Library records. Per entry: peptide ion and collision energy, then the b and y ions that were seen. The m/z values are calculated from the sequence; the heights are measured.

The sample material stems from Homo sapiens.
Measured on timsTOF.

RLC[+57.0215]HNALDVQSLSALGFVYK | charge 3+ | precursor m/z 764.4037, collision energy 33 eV
<pre>
(310.176, 1348) [y2]
(433.227, 6171) [b7²⁺]
(490.740, 9999) [b8²⁺]
(540.274, 780) [b9²⁺]
(556.313, 5458) [y4]
(567.282, 4821) [b4]
(606.835, 5034) [y11²⁺]
(613.334, 1701) [y5]
(647.820, 7236) [b11²⁺]
(704.362, 5532) [b12²⁺]
(726.419, 2553) [y6]
(747.878, 5815) [b13²⁺]
(752.362, 3191) [b6]
(783.396, 3759) [b14²⁺]
(797.456, 3830) [y7]
(839.938, 4255) [b15²⁺]
(884.488, 6240) [y8]
(991.517, 3759) [b18²⁺]
(997.572, 3120) [y9]
(1079.542, 3332) [b9]
(1084.604, 3474) [y10]
(1212.662, 3545) [y11]
</pre>

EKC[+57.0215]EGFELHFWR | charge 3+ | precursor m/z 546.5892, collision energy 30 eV
<pre>
(361.198, 1559) [y2]
(418.175, 584) [b3]
(508.267, 9804) [y3]
(546.275, 9999) [y8²⁺]
(610.796, 5649) [y9²⁺]
(645.326, 9481) [y4]
(690.811, 6039) [y10²⁺]
(732.324, 5517) [b11²⁺]
(758.410, 3181) [y5]
(887.452, 1623) [y6]
(1091.542, 1883) [y8]
</pre>

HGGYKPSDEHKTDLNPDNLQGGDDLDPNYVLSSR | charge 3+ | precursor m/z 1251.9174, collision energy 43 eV
<pre>
(349.183, 6074) [y3]
(415.172, 2802) [b4]
(543.267, 7660) [b5]
(935.495, 7660) [y8]
(946.432, 9999) [b17²⁺]
(1037.987, 4392) [y19²⁺]
(1259.588, 6728) [y23²⁺]
(1323.636, 4206) [y24²⁺]
</pre>

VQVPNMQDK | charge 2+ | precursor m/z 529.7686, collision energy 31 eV
<pre>
(228.134, 4209) [b2]
(327.203, 2444) [b3]
(390.198, 2578) [y3]
(521.239, 2986) [y4]
(635.282, 2986) [y5]
(669.339, 1493) [b6]
(732.334, 9413) [y6]
(831.403, 9999) [y7]
(959.461, 1810) [y8]
</pre>

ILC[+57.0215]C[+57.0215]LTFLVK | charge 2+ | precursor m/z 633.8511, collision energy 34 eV
<pre>
(359.265, 7904) [y3]
(387.206, 5483) [b3]
(506.334, 5244) [y4]
(547.237, 1774) [b4]
(607.381, 9999) [y5]
(660.321, 2580) [b5]
(720.465, 3872) [y6]
(880.496, 2419) [y7]
(908.437, 5566) [b7]
(1040.527, 6533) [y8]
(1153.611, 3708) [y9]
</pre>

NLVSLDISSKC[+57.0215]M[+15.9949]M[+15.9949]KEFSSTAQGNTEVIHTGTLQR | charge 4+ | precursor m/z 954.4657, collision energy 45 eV
<pre>
(327.203, 7475) [b3]
(414.235, 6264) [b4]
(642.346, 9999) [b6]
(713.376, 1111) [y13²⁺]
(812.437, 8485) [y7]
(842.462, 4646) [b8]
(925.521, 5151) [y8]
(929.494, 5961) [b9]
(950.480, 4948) [y18²⁺]
(1024.590, 5454) [y9]
(1131.526, 7372) [b20²⁺]
</pre>

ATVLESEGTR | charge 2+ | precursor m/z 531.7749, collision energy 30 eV
<pre>
(272.160, 1333) [b3]
(333.188, 1422) [y3]
(385.245, 1788) [b4]
(462.231, 1888) [y4]
(514.287, 789) [b5]
(549.263, 6420) [y5]
(601.319, 833) [b6]
(678.305, 9999) [y6]
(791.389, 7553) [y7]
(890.458, 3798) [y8]
(991.505, 489) [y9]
</pre>

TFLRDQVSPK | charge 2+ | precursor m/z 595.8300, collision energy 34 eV
<pre>
(244.166, 7162) [y2]
(331.198, 9999) [y3]
(362.207, 5805) [b3]
(430.266, 5937) [y4]
(673.352, 5615) [y6]
(761.394, 4065) [b6]
(860.462, 2580) [b7]
(947.495, 4128) [b8]
</pre>